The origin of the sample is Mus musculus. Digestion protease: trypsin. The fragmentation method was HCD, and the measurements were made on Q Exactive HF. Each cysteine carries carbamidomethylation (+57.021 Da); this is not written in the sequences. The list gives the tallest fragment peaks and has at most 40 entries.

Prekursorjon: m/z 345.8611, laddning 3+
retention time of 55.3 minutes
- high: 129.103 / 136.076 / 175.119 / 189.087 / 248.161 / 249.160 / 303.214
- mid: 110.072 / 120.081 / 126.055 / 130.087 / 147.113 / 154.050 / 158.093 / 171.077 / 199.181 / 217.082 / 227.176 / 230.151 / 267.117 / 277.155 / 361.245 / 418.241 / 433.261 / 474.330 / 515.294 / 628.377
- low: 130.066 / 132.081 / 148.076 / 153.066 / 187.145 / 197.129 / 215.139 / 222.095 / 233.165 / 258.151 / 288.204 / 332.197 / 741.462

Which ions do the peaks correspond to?
| m/z | ion |
|---|---|
| 136.08 | imm Y |
| 158.09 | y1-NH3 |
| 175.12 | y1 |
| 258.15 | y4 2+ |
| 267.12 | a2 |
| 303.21 | y2 |
| 418.24 | y3 |
| 515.29 | y4 |
| 628.38 | y5 |
| 741.46 | y6 |

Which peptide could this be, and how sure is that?
MYLLPDKR (0.99)